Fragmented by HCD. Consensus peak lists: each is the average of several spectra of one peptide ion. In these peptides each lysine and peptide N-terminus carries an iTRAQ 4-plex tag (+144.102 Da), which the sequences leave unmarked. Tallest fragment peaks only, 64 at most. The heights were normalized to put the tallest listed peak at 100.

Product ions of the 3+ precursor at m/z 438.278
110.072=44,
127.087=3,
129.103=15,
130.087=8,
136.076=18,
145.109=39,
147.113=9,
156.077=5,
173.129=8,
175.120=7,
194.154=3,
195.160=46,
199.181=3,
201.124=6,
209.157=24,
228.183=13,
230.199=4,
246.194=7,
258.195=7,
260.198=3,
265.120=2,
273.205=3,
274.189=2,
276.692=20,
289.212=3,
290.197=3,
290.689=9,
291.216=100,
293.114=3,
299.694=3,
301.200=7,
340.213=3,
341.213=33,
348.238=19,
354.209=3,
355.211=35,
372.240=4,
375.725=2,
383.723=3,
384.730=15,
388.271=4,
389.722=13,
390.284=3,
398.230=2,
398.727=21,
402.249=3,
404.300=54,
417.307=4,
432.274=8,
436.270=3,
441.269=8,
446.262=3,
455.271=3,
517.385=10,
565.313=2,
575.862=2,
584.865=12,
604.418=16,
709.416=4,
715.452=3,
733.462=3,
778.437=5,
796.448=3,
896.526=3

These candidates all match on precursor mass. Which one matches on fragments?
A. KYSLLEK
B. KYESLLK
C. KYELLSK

Best fit: B

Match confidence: 99%
Labelled peaks:
y1 291.216
y2 404.300
y3 517.385
y4 604.418
y5 733.462
y6 896.526
b1 417.307
b1++ 209.157
b2++ 290.689
b3 709.416
b3++ 355.211
b4 796.448
b4++ 398.727
b5++ 455.271
y1-H2O 273.205
y1-NH3 274.189
y5-H2O 715.452
b4-H2O 778.437
b4-H2O++ 389.722
b5-H2O++ 446.262
parent-H2O+++ 432.274
int SL-CO 173.129
int SL 201.124
int YE-CO 265.120
int YE 293.114
imm Y 136.076
whole tag 145.109